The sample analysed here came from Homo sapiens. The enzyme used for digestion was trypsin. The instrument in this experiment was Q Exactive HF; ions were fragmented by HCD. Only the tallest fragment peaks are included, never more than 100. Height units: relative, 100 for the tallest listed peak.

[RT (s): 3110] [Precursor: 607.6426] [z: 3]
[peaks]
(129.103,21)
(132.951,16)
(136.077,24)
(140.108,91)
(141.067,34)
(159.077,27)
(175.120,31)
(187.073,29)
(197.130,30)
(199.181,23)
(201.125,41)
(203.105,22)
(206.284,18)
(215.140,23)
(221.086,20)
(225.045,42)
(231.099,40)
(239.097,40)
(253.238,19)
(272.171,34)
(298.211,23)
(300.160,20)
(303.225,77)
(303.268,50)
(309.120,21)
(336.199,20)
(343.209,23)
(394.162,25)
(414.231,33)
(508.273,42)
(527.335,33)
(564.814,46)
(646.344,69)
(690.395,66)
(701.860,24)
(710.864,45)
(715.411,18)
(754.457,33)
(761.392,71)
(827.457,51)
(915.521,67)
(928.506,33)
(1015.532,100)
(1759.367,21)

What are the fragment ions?
175.120 → y1
272.171 → y2
343.209 → y3
527.335 → y4
690.395 → y5
827.457 → y6
414.231 → y6^2
928.506 → y7
1015.532 → y8
508.273 → y8^2
564.814 → y9^2
646.344 → y10^2
710.864 → y11^2
761.392 → y12^2
187.073 → b2
300.160 → b3
701.860 → y11-H2O^2
159.077 → a2
197.130 → int(LT-H2O)
201.125 → int(LS)
203.105 → int(TE-CO)
215.140 → int(LT)
231.099 → int(TE)
394.162 → int(TEY)
136.077 → immonium Y

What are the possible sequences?
1. ADLTEYLSTHYK(prop)APR [probable]

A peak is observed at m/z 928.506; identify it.
m/z: 928.506 | Ion: y7 | Description: the last 7 residues (THYKAPR), charge 1+

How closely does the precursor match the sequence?
That is an error of -2.5 ppm, since the calculated m/z is 607.6441.